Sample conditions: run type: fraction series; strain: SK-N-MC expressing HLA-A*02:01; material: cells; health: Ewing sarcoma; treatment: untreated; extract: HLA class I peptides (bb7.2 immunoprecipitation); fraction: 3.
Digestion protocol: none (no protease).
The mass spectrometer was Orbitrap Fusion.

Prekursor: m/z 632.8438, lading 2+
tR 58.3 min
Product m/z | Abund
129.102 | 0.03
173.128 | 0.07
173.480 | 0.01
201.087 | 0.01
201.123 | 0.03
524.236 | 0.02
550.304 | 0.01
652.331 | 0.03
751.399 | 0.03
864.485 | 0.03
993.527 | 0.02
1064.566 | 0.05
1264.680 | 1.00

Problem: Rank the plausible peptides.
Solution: SLAEIVKKDDF (confidence 0.99)

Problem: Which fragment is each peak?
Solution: 173.128 [a2], 201.123 [b2], 524.236 [y4], 550.304 [b10(2+)], 652.331 [y5], 751.399 [y6], 864.485 [y7], 993.527 [y8], 1064.566 [y9], 1264.680 [p]

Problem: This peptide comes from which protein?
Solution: V-type proton ATPase subunit C 1 (ATP6V1C1, P21283), residues 165 to 175.

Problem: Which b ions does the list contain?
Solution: b2 and b10.